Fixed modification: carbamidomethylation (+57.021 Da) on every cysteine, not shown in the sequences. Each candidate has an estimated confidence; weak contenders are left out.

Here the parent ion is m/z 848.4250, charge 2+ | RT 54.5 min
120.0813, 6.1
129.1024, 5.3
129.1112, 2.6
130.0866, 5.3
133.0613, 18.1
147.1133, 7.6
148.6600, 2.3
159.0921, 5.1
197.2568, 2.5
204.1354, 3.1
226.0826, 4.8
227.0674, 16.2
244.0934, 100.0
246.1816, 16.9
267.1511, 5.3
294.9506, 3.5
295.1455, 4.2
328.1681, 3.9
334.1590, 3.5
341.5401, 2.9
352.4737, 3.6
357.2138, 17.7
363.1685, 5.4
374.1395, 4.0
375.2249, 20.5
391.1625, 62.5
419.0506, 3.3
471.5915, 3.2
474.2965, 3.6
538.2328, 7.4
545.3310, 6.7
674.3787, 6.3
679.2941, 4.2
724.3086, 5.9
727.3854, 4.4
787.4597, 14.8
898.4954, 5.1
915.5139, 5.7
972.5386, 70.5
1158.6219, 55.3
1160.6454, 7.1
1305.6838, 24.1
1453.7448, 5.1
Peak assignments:
147.1133  y1
246.1816  y2
375.2249  y3
474.2965  y4
545.3310  y5
674.3787  y6
787.4597  y7
915.5139  y8
972.5386  y9
1158.6219  y10
1305.6838  y11
244.0934  b2
391.1625  b3
538.2328  b4
724.3086  b5
129.1024  y1-18
130.0866  y1-17
357.2138  y3-18
898.4954  y8-17
226.0826  b2-18
227.0674  b2-17
374.1395  b3-17
363.1685  a3
267.1511  internal FF-28
295.1455  internal FF
120.0813  immonium F
159.0921  immonium W
Best candidate: DQFFWGQLEAVEVK
Estimated probability: 99%
PTMs: none | Formula: C80H114N18O23 | Precursor error: +3.0 ppm | Explained intensity: 87% | Bond coverage: 12 of 13 | Protein's organism: Homo sapiens

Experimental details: Species of origin: Homo sapiens. The spectra were recorded with HCD fragmentation.